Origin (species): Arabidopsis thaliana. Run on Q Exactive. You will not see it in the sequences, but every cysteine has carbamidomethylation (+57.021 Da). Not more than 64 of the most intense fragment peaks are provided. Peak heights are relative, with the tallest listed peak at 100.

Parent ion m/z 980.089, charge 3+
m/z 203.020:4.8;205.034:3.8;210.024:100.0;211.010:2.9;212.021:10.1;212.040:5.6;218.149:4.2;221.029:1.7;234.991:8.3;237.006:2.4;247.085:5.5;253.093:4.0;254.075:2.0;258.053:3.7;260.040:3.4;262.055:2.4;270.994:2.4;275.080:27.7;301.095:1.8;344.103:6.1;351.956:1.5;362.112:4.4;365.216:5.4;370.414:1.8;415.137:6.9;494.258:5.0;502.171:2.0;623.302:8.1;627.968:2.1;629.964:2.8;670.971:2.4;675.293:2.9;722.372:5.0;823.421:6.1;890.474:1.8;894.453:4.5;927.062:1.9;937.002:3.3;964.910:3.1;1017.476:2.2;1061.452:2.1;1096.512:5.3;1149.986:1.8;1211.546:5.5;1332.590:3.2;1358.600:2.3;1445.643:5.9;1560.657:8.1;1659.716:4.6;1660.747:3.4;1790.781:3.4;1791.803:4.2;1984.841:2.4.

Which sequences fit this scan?
NCSASALSYGHMVDSFDDSATVEEFAK, probability 99%

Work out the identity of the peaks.
- y2, 218.149
- a2, 247.085
- b2-17, 258.053
- b2, 275.080
- b3-18, 344.103
- b3, 362.112
- y3, 365.216
- b4-18, 415.137
- y4, 494.258
- b5-18, 502.171
- y5, 623.302
- y6, 722.372
- y7, 823.421
- y8, 894.453
- y10, 1096.512
- b22-17(2+), 1149.986
- y11, 1211.546
- y25(2+), 1332.590
- y12, 1358.600
- y13, 1445.643
- y14, 1560.657
- y15, 1659.716
- y16, 1790.781
- y16 13C, 1791.803
- y18, 1984.841